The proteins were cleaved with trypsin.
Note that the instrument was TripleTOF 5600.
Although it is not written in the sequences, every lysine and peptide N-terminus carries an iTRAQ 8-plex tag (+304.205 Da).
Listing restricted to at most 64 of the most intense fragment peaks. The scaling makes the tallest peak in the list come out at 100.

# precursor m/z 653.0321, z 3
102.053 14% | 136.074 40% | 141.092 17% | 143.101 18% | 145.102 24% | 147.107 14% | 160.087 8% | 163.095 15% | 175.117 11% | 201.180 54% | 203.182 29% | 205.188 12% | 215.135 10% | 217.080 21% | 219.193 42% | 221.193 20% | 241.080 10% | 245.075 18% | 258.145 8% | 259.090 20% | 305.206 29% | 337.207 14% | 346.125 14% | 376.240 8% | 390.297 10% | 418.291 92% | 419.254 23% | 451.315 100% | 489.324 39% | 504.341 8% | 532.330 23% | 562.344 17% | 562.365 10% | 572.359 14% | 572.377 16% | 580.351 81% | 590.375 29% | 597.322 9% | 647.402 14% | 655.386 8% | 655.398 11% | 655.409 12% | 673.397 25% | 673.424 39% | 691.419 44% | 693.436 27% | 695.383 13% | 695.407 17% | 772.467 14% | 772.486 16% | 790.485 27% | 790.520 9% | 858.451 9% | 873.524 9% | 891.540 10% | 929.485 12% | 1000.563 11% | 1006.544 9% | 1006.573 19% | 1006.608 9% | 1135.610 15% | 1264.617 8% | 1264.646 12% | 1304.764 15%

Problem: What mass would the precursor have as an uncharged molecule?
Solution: Take the m/z, subtract 1.00728, multiply what remains by 3, and you get 1956.074 Da.

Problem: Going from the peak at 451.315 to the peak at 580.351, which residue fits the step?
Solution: Measured gap 129.036 versus residue mass 129.043: a match to glutamate (E).

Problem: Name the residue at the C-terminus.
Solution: Lysine (K)

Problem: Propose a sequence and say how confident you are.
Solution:
1. LATTVTDEELEK	99%

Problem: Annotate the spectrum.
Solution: y1 at 451.32 | y2 at 580.35 | y3 at 693.44 | b1 at 418.29 | b2 at 489.32 | b3 at 590.38 | b4 at 691.42 | b5 at 790.49 | b6 at 891.54 | b7 at 1006.57 | b8 at 1135.61 | b9 at 1264.65 | y2-H2O at 562.34 | b3-H2O at 572.38 | b4-H2O at 673.42 | b5-H2O at 772.49 | b6-H2O at 873.52 | a1 at 390.30 | TD internal at 217.08 | EE-H2O internal at 241.08 | DE internal at 245.08 | EE internal at 259.09 | immonium E at 102.05

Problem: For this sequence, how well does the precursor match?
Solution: Error in ppm: -6.7 (calculated m/z 653.0365).

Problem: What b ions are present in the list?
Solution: b1, b2, b3, b4, b5, b6, b7, b8 and b9.